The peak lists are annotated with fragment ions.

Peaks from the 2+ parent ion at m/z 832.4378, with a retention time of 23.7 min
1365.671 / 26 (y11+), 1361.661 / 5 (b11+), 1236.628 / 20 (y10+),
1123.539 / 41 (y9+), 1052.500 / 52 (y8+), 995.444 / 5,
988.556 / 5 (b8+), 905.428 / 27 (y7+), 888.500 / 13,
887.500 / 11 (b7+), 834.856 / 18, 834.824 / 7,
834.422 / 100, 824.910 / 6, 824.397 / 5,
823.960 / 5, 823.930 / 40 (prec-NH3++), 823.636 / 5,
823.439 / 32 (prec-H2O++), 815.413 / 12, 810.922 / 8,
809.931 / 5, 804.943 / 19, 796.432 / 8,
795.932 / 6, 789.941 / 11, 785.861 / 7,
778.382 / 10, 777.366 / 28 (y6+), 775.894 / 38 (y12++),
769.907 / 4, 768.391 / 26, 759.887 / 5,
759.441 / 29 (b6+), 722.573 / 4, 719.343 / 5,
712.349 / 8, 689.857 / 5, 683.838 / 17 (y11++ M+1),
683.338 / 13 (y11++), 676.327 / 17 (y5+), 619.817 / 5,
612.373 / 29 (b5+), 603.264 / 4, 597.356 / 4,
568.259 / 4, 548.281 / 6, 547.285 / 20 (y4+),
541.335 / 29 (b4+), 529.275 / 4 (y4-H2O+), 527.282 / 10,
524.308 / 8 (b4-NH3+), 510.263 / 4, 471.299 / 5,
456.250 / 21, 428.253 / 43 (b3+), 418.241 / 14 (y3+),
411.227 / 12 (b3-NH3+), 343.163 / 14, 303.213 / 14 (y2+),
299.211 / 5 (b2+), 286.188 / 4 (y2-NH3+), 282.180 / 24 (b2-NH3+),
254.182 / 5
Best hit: LK(cam)ELAFQTEEDRK [likely]

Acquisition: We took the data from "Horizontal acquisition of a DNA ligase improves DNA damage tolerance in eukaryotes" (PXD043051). The sample was obtained from Adineta vaga. Bdelloid rotifer Adineta vaga was exposed to X-ray radiation and its soluble proteome was compared with non-irradiated animals at several times after irradiation. The aim was to find proteins induced by ionizing radiation, such as a horizontally acquired DNA ligase. Protein cleavage by trypsin. The instrument was timsTOF Pro.